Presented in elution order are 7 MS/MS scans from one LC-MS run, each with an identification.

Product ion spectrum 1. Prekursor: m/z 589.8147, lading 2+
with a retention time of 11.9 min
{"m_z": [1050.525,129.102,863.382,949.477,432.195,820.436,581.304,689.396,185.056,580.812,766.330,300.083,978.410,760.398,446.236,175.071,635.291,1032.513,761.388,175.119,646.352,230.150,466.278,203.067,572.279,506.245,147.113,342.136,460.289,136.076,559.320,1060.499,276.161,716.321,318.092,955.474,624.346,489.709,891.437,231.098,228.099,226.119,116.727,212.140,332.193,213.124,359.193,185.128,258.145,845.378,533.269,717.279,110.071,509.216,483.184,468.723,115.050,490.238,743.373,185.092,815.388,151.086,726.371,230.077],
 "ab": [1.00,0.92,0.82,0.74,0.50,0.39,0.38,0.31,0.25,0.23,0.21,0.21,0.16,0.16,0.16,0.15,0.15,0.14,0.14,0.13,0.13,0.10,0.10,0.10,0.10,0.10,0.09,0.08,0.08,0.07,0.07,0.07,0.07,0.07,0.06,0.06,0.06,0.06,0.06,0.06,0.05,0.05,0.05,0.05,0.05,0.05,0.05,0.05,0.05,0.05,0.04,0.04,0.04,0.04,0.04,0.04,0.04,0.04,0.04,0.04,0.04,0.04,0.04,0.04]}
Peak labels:
175.119	y1
460.289	y4
689.396	y6
820.436	y7
949.477	y8
1050.525	y9
230.150	b2
359.193	b3
490.238	b4
1032.513	y9-H2O
212.140	b2-H2O
213.124	b2-NH3
580.812	parent-H2O^2+
581.304	parent-NH3^2+
432.195	int MTQA
Assignment: KTEMTQAITR (prob. 0.99)
Error: +2.0 ppm
From protein: Tripartite motif-containing 55 (Trim55, G3X8Y1)
Residues: 226-235
Probable co-eluting peptide: GGDGMNSIGGGQK [z=2] - b2 115.050, y1 147.113, b3 230.077, y3 332.193, y5 446.236, y6 559.320, y7 646.352, y8 760.398, y9 891.437

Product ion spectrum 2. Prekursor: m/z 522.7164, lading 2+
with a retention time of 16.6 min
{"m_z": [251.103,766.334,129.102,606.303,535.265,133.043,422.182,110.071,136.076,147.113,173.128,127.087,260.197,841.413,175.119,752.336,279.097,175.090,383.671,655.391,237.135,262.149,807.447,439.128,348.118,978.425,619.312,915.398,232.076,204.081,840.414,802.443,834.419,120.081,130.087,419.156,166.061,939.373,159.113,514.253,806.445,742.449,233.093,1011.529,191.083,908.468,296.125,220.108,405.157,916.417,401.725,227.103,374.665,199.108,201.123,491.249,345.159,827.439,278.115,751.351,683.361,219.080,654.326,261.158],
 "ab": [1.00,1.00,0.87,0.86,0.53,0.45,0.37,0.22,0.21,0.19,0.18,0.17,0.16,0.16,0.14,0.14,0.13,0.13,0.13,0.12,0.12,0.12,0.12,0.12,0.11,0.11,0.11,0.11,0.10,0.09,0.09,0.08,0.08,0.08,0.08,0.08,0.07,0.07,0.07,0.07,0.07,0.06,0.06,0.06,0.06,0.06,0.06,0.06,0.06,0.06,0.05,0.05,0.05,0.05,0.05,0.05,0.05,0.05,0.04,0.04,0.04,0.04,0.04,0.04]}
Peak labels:
175.119	y1
262.149	y2
422.182	y3
535.265	y4
606.303	y5
766.334	y6
383.671	y6^2+
279.097	b2
439.128	b3
405.157	y3-NH3
374.665	y6-H2O^2+
251.103	a2
204.081	int C(cam)A-CO
232.076	int C(cam)A
345.159	int C(cam)AI
133.043	Imm-C(cam)
136.076	Imm-Y
Assignment: DYC(cam)AIC(cam)SR (prob. 0.99)
Error: +1.7 ppm
From protein: FHF complex subunit HOOK interacting protein 2A (Fhip2a, Q8CDM8)
Residues: 603-610

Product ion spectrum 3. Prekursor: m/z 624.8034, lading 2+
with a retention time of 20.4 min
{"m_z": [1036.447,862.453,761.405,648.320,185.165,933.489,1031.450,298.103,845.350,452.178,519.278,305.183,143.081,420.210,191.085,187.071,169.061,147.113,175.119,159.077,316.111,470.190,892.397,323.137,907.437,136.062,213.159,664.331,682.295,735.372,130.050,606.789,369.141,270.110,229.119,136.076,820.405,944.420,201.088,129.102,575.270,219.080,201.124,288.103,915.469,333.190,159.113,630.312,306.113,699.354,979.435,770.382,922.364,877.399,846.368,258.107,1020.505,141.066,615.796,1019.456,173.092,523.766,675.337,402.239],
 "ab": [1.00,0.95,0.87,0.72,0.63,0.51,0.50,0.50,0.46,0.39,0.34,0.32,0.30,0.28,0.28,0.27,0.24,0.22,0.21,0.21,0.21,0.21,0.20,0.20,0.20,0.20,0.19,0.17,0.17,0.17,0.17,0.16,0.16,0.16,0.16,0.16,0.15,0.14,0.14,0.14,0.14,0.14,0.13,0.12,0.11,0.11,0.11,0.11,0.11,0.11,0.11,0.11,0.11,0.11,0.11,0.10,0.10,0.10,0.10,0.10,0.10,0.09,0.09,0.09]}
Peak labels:
147.113	y1
305.183	y3
420.210	y4
519.278	y5
648.320	y6
761.405	y7
862.453	y8
933.489	y9
187.071	b2
316.111	b3
944.420	b9
129.102	y1-H2O
630.312	y6-H2O
169.061	b2-H2O
298.103	b3-H2O
369.141	b4-H2O
470.190	b5-H2O
159.077	a2
615.796	parent-H2O^2+
173.092	int AT
201.088	int EA
201.124	int EV-CO
229.119	int EV
258.107	int GEA
Assignment: EGEATLEVDGTK (prob. 0.99)
Error: +3.3 ppm
From protein: Growth arrest-specific protein 6 (Gas6, Q61592)
Residues: 579-590

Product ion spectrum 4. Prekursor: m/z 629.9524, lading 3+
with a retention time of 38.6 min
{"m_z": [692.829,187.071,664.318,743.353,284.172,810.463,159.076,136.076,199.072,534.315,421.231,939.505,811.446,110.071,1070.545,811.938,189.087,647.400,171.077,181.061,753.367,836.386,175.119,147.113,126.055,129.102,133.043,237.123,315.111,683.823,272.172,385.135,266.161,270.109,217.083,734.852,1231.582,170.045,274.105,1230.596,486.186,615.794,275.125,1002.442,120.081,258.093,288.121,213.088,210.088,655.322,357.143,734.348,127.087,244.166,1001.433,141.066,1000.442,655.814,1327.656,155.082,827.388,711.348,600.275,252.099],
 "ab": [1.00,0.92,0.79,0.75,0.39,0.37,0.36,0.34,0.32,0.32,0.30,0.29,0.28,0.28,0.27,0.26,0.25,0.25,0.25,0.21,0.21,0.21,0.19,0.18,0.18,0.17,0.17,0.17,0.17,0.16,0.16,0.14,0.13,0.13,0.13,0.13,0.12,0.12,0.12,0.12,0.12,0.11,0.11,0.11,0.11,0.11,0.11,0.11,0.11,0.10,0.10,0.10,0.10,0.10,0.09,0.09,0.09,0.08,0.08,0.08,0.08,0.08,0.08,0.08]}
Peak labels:
147.113	y1
284.172	y2
421.231	y3
534.315	y4
647.400	y5
810.463	y6
939.505	y7
1070.545	y8
615.794	y9^2+
664.318	y10^2+
692.829	y11^2+
743.353	y12^2+
836.386	y14^2+
217.083	b2
274.105	b3
129.102	y1-H2O
266.161	y2-H2O
683.823	y11-H2O^2+
734.348	y12-H2O^2+
827.388	y14-H2O^2+
199.072	b2-H2O
385.135	b4-H2O
486.186	b5-H2O
189.087	a2
127.087	int GP-CO
141.066	int TG-H2O
155.082	int GP
159.076	int TG
187.071	int GE
258.093	int PC(cam)
270.109	int GET-H2O
275.125	int HH
288.121	int GET
315.111	int GPC(cam)
110.071	Imm-H
133.043	Imm-C(cam)
136.076	Imm-Y
734.852	y12-H2O^2+ isotope
Assignment: ESGETGPC(cam)MEYLLHHK (prob. 0.99)
Error: +3.3 ppm
From protein: FHF complex subunit HOOK interacting protein 2A (Fhip2a, Q8CDM8)
Residues: 71-86

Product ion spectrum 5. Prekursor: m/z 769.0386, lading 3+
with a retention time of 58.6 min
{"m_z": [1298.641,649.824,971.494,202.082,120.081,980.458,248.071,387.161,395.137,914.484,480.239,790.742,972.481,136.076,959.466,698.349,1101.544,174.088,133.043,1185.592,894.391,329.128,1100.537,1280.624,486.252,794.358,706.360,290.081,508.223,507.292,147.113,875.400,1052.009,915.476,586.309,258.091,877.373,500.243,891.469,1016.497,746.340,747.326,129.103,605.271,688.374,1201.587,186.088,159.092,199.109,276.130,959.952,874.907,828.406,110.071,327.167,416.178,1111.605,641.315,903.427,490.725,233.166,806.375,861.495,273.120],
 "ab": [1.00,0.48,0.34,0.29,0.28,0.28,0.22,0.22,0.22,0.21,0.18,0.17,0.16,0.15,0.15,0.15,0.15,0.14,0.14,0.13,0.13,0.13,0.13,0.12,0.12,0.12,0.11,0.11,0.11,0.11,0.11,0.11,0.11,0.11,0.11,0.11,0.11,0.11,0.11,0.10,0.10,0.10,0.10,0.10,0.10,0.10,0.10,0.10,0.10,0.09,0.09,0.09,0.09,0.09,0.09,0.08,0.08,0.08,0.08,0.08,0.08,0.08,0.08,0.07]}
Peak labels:
147.113	y1
688.374	y6
914.484	y8
971.494	y9
486.252	y9^2+
1100.537	y10
1201.587	y11
1298.641	y12
649.824	y12^2+
706.360	y13^2+
903.427	y16^2+
202.082	b2
387.161	b4
500.243	b5
894.391	b8
129.103	y1-H2O
1280.624	y12-H2O
641.315	y12-NH3^2+
174.088	a2
186.088	int GQ
199.109	int PT
248.071	int SC(cam)
273.120	int SGQ
395.137	int SC(cam)F
508.223	int ISC(cam)F
110.071	Imm-H
120.081	Imm-F
133.043	Imm-C(cam)
136.076	Imm-Y
1101.544	y10 isotope
Assignment: NSGQISC(cam)FLPTEGPEYGHALK (prob. 0.99)
Error: +4.1 ppm
From protein: Activating signal cointegrator 1 complex subunit 3 (Ascc3, E9PZJ8)
Residues: 742-762

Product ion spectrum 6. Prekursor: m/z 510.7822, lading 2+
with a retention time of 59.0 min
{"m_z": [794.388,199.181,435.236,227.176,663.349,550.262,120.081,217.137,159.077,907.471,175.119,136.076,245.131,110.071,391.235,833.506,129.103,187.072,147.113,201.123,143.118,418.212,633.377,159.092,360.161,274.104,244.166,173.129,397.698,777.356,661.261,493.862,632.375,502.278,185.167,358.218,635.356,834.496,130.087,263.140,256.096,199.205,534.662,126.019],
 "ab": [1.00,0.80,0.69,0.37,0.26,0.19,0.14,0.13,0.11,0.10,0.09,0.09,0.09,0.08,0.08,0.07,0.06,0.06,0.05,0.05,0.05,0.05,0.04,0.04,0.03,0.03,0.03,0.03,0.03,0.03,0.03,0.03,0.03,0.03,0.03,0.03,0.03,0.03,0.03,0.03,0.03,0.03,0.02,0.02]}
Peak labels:
175.119	y1
435.236	y3
550.262	y4
663.349	y5
794.388	y6
397.698	y6^2+
907.471	y7
227.176	b2
358.218	b3
418.212	y3-NH3
777.356	y6-NH3
199.181	a2
217.137	int IM-CO
245.131	int IM
360.161	int MLD
136.076	Imm-Y
Assignment: LIMLDPYR (prob. 0.99)
Error: +2.4 ppm
From protein: tRNA (guanine(37)-N(1))-methyltransferase (Trmt5, Q9D0C4)
Residues: 130-137

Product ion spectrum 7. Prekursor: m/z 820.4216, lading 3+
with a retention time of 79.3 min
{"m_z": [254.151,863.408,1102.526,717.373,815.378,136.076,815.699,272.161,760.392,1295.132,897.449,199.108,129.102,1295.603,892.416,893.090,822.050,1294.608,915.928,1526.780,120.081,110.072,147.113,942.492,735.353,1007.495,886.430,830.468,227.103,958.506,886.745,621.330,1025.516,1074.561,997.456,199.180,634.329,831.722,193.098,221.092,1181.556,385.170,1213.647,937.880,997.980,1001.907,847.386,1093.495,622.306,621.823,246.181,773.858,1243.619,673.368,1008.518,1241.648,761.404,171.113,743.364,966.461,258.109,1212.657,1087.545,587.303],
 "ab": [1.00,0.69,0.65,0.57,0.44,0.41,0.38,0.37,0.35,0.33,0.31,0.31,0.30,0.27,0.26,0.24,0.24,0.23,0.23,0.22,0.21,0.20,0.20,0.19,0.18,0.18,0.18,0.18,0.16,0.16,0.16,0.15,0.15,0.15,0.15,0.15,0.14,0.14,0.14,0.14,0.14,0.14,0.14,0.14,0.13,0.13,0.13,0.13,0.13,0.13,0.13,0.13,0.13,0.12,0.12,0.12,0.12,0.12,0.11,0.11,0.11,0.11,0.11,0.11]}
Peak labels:
147.113	y1
246.181	y2
717.373	y7
830.468	y8
958.506	y9
1087.545	y10
1526.780	y14
129.102	y1-H2O
258.109	b3-H2O
Assignment: SSTGLMDIKPVGWEQIGGLEDVK (prob. 0.90)
Error: +0.6 ppm
From protein: ATPase family gene 2 protein homolog B (Afg2b, A0A7N9VSG0)
Residues: 446-468
Probable co-eluting peptide: GTLIGYSPEGTPLYHFMGDAFQHSSQSVPR [z=4] - b3 272.161, y7 760.392, y8 897.449, y11 1243.619

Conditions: Species sampled: Mus musculus. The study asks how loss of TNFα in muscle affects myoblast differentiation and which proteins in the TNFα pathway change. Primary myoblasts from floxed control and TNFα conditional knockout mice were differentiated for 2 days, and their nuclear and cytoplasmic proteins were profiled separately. The digest was prepared with trypsin. The measurements used Orbitrap Exploris 480 as the mass spectrometer and HCD for fragmentation.